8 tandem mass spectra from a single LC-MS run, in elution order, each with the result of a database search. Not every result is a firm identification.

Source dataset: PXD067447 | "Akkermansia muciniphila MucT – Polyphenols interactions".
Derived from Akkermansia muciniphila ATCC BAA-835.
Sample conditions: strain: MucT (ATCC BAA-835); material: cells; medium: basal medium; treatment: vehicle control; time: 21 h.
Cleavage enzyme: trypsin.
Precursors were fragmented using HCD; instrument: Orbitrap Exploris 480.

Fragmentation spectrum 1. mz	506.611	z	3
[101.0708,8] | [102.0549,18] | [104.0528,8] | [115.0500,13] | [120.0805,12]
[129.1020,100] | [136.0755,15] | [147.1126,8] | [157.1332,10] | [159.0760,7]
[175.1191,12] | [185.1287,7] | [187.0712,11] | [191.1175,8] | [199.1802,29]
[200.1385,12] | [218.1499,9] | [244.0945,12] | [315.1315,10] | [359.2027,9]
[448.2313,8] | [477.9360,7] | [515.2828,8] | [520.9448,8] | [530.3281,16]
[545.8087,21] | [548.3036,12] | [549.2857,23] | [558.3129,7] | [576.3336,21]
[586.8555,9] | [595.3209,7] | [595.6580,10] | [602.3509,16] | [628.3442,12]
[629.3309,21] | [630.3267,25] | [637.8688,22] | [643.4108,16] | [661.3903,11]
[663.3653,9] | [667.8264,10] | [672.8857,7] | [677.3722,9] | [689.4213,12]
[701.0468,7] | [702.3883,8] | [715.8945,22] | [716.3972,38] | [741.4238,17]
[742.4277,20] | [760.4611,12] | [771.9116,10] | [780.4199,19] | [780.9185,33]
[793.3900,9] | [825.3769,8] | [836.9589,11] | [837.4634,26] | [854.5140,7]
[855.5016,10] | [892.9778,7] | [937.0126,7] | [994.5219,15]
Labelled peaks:
m/z 147.1126: y1 +K
m/z 218.1499: y2 +A
m/z 576.3336: y6
m/z 689.4213: y7 +L
m/z 760.4611: y8 +A
m/z 545.8087: y11++ +SDK
m/z 602.3509: y12++ +L
m/z 637.8688: y13++ +A
m/z 702.3883: y14++ +E
m/z 115.0500: b2 +GG
m/z 244.0945: b3 +E
m/z 315.1315: b4 +A
m/z 129.1020: y1-H2O
m/z 200.1385: y2-H2O
m/z 102.0549: E immonium
Candidate sequences:
  GGEALSDKALSSAIAK (confidence 99%)
Theoretical neutral mass: 1516.8097 Da
Intensity explained: 31%
Protein's organism: Akkermansia muciniphila

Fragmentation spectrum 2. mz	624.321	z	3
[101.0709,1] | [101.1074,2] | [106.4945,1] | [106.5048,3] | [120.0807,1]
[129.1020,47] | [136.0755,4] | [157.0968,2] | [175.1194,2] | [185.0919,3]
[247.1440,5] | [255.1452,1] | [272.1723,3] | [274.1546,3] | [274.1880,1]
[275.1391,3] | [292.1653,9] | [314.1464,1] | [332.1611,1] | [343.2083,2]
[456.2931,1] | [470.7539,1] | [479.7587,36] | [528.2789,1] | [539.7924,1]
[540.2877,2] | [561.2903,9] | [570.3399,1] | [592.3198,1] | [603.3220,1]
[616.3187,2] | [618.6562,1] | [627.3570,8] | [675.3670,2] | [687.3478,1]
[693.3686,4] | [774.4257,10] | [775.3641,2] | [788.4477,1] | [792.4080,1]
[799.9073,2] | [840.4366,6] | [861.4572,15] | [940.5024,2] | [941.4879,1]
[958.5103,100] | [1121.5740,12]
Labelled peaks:
m/z 175.1194: y1 +R
m/z 274.1880: y2 +V
m/z 592.3198: y5 +NFG
m/z 693.3686: y6 +T
m/z 840.4366: y7 +F
m/z 775.3641: b7
m/z 539.7924: y9-H2O++
m/z 540.2877: y9-NH3++
m/z 101.0709: Q immonium
m/z 101.1074: K immonium
m/z 120.0807: F immonium
Candidate sequences:
  M(+15.99)GDKVIDQKFTNFGVR (confidence 90%)
Theoretical neutral mass: 1869.9407 Da
Intensity explained: 7%
Protein's organism: Akkermansia muciniphila

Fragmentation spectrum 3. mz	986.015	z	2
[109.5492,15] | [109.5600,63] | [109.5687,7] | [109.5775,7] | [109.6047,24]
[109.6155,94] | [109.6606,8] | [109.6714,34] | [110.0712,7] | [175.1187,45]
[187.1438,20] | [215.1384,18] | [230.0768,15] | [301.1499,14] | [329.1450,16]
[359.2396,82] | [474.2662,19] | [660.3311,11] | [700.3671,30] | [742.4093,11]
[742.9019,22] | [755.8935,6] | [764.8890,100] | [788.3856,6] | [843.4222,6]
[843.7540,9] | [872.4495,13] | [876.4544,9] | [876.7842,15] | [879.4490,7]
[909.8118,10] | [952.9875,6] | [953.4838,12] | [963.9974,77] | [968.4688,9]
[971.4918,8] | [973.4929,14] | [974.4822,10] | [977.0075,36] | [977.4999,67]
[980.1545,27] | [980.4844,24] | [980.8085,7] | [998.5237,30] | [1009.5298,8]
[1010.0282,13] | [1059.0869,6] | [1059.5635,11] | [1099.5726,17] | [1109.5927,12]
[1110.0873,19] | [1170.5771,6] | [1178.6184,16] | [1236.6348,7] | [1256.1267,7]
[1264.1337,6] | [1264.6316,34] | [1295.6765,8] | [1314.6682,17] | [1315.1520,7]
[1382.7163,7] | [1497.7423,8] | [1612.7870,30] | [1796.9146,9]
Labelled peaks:
m/z 175.1187: y1 +R
m/z 359.2396: y3 +AI
m/z 474.2662: y4 +D
m/z 660.3311: y6 +GE
m/z 788.3856: y7 +Q
m/z 998.5237: y9 +PL
m/z 1099.5726: y10 +T
m/z 700.3671: y13++ +SGR
m/z 764.8890: y14++ +E
m/z 215.1384: b2 +TI
m/z 872.4495: b8
m/z 973.4929: b9 +T
m/z 1497.7423: b14
m/z 1612.7870: b15 +D
m/z 1796.9146: b17 +AI
m/z 1295.6765: y12-NH3
m/z 187.1438: a2
m/z 977.0075: precursor-H2O++
m/z 977.4999: precursor-NH3++
Candidate sequences:
  TIIDESGRTPLQGEDAIR (confidence 99%)
Theoretical neutral mass: 1970.0069 Da
Intensity explained: 43%
Protein's organism: Akkermansia muciniphila

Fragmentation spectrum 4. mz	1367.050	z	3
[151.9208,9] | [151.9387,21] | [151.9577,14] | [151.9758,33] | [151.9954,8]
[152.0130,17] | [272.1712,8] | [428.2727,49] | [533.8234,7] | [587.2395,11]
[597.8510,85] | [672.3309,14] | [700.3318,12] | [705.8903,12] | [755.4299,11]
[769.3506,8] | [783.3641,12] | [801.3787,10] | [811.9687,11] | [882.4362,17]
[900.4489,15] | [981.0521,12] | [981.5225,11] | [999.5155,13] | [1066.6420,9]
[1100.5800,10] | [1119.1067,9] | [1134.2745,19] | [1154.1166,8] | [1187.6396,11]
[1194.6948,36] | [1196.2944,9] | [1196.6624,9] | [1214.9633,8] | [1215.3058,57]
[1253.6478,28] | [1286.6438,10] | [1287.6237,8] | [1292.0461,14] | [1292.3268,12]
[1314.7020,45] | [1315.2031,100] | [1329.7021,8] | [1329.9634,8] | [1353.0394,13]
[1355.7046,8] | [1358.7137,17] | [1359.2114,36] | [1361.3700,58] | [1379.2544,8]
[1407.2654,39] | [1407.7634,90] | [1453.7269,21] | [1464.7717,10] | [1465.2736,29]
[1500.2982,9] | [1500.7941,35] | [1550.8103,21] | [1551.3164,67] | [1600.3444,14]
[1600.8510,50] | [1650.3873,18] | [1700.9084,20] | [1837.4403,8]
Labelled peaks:
m/z 272.1712: y2 +PR
m/z 428.2727: y3 +R
m/z 1066.6420: y9
m/z 533.8234: y9++
m/z 1194.6948: y11 +GA
m/z 597.8510: y11++
m/z 705.8903: y13++ +TD
m/z 755.4299: y14++ +V
m/z 811.9687: y15++ +I
m/z 1314.7020: y24++
m/z 1407.2654: y26++ +GK
m/z 1464.7717: y27++ +D
m/z 1500.2982: y28++ +A
m/z 1550.8103: y29++ +T
m/z 1600.3444: y30++ +V
m/z 700.3318: b6
m/z 801.3787: b7 +T
m/z 900.4489: b8 +V
m/z 999.5155: b9 +V
m/z 1100.5800: b10 +T
m/z 1286.6438: b12 +AD
m/z 783.3641: b7-H2O
m/z 882.4362: b8-H2O
m/z 981.5225: b9-H2O
m/z 1453.7269: b14-H2O
m/z 1361.3700: precursor-NH3+++
m/z 1315.2031: y24++ isotope
m/z 1407.7634: y26++ isotope
m/z 1465.2736: y27++ isotope
m/z 1551.3164: y29++ isotope
m/z 1600.8510: y30++ isotope
Candidate sequences:
  ILDDGWTVVTADGKPSAHFEHTVIVTDGAPLIVTDRPR (confidence 90%)
Theoretical neutral mass: 4098.1174 Da
Intensity explained: 63%
Protein's organism: Akkermansia muciniphila

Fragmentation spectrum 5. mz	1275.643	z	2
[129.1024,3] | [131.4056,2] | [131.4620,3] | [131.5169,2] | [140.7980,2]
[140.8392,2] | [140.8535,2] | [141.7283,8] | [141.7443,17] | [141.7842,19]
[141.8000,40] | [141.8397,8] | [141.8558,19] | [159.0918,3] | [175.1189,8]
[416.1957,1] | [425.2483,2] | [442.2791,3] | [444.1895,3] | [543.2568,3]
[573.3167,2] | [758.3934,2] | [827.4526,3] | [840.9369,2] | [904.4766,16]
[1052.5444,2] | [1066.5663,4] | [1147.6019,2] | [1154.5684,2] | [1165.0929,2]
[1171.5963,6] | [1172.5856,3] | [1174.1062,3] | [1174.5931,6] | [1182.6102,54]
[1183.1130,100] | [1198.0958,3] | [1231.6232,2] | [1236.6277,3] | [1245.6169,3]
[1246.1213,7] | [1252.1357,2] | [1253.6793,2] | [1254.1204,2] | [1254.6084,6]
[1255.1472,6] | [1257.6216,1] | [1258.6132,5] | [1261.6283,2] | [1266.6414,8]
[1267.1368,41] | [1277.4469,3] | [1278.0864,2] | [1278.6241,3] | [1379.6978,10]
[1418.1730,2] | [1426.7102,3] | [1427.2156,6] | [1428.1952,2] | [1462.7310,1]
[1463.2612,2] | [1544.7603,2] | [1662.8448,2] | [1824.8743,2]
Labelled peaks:
m/z 175.1189: y1 +R
m/z 442.2791: y4 +GPL
m/z 573.3167: y5 +M
m/z 758.3934: y7 +AN
m/z 1052.5444: y9 +FF
m/z 1379.6978: y12 +PMV
m/z 904.4766: y16++
m/z 1182.6102: y21++
m/z 444.1895: b4
m/z 543.2568: b5 +V
m/z 1171.5963: b11
m/z 425.2483: y4-NH3
m/z 1662.8448: y15-NH3
m/z 1174.1062: y21-NH3++
m/z 1231.6232: y22-NH3++
m/z 1154.5684: b11-NH3
m/z 416.1957: a4
m/z 1266.6414: precursor-H2O++
m/z 1267.1368: precursor-NH3++
m/z 159.0918: W immonium
m/z 1183.1130: y21++ isotope
Candidate sequences:
  ADAWVAEKGSRPMVFFANMGPLR (confidence 90%)
Theoretical neutral mass: 2549.2672 Da
Intensity explained: 56%
Protein's organism: Akkermansia muciniphila

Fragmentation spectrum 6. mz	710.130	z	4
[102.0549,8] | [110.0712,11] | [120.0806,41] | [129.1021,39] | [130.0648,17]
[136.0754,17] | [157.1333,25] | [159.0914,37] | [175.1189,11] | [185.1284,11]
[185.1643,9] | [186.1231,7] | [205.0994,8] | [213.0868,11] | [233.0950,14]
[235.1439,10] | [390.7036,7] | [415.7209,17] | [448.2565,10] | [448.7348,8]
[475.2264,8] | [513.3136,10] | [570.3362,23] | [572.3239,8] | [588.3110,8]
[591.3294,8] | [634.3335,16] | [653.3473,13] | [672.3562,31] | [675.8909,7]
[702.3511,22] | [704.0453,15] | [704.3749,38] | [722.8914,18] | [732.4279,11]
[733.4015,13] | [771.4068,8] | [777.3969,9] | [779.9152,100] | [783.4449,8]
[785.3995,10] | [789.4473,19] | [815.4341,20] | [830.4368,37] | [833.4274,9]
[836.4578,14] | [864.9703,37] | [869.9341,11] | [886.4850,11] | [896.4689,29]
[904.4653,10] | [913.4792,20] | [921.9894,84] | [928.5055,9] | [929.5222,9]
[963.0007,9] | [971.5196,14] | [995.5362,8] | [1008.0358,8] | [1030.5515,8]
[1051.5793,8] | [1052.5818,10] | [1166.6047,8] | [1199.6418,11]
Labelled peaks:
m/z 175.1189: y1 +R
m/z 513.3136: y4 +PQL
m/z 570.3362: y5 +G
m/z 783.4449: y7 +NV
m/z 722.8914: y12++
m/z 779.9152: y13++ +N
m/z 836.4578: y14++ +I
m/z 864.9703: y15++ +G
m/z 921.9894: y16++ +N
m/z 971.5196: y17++ +V
m/z 448.2565: b4
m/z 896.4689: b7 +YVW
m/z 448.7348: b7++
m/z 995.5362: b8 +V
m/z 1166.6047: b10 +NG
m/z 771.4068: y13-NH3++
m/z 913.4792: y16-NH3++
m/z 963.0007: y17-NH3++
m/z 235.1439: a2
m/z 186.1231: internal-KG
m/z 136.0754: Y immonium
m/z 159.0914: W immonium
Candidate sequences:
  YVKGYVWVNGINVGRYWNVGPQLR (confidence 90%)
Theoretical neutral mass: 2836.4925 Da
Intensity explained: 44%
Protein's organism: Akkermansia muciniphila

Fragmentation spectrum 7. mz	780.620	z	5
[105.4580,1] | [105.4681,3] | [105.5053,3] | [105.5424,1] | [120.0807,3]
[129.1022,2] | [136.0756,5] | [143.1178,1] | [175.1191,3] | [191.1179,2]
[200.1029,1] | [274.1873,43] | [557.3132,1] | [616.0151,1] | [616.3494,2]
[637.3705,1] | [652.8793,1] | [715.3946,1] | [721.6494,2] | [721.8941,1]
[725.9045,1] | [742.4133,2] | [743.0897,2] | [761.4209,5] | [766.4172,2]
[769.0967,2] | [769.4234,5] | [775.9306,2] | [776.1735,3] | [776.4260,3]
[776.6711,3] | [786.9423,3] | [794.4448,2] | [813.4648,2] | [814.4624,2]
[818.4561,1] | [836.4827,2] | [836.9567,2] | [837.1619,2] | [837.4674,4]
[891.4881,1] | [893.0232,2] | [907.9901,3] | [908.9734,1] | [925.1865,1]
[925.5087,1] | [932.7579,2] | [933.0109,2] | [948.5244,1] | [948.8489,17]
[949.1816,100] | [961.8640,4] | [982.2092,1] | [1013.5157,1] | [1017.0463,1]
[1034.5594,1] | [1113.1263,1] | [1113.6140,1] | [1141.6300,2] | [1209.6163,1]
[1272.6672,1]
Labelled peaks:
m/z 175.1191: y1 +R
m/z 637.3705: y11++
m/z 786.9423: y14++ +ALD
m/z 836.4827: y15++ +V
m/z 893.0232: y16++ +L
m/z 1113.1263: y20++
m/z 742.4133: y20+++
m/z 1141.6300: y21++ +G
m/z 761.4209: y21+++
m/z 794.4448: y22+++ +V
m/z 891.4881: y25+++ +YGA
m/z 766.4172: y35^5
m/z 200.1029: b2 +AQ
m/z 1013.5157: b9
m/z 1209.6163: b11-H2O
m/z 136.0756: Y immonium
Candidate sequences:
  AQLVSHVYDLTYGAVGPEDVLVALDDSIVRGTTLRR (confidence 45%)
  AQLVSHVYDLTYGAVGPEDVLVAIDDSIVRGTTLRR (confidence 45%)
The I/L forms fit the peaks equally well.

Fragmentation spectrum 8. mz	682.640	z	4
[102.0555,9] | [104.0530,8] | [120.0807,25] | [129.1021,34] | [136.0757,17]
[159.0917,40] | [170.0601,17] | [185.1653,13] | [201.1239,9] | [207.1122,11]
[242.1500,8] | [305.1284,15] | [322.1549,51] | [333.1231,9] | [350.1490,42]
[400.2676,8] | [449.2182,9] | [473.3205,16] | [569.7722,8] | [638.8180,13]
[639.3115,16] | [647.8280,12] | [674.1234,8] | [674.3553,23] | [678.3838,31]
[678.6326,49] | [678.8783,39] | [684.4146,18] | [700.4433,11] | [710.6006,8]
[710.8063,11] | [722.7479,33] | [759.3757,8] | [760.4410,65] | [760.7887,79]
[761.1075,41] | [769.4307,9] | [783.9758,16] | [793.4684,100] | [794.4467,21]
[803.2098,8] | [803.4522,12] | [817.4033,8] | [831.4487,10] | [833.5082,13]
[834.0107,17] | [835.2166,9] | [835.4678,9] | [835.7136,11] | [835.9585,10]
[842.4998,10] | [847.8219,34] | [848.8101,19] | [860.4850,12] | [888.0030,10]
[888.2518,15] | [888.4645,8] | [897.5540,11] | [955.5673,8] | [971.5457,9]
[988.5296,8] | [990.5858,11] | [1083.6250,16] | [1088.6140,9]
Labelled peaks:
m/z 473.3205: y4
m/z 700.4433: y6 +NI
m/z 783.9758: y15++
m/z 833.5082: y16++ +V
m/z 897.5540: y17++ +K
m/z 990.5858: y19++ +AD
m/z 684.4146: y20+++ +A
m/z 1083.6250: y21++ +D
m/z 722.7479: y21+++
m/z 760.4410: y22+++ +I
m/z 793.4684: y23+++ +V
m/z 847.8219: y24+++ +Y
m/z 350.1490: b2 +WY
m/z 449.2182: b3 +V
m/z 129.1021: y1-H2O
m/z 322.1549: a2
m/z 678.3838: precursor-NH3++++
m/z 102.0555: E immonium
m/z 136.0757: Y immonium
m/z 159.0917: W immonium
m/z 678.6326: precursor-NH3++++ isotope
m/z 678.8783: precursor-NH3++++ 2nd isotope
m/z 834.0107: y16++ isotope
Candidate sequences:
  WYVIDAADKVLGRVAVEAANILRGK (confidence 99%)
Theoretical neutral mass: 2726.5232 Da
Intensity explained: 55%
Protein's organism: Akkermansia muciniphila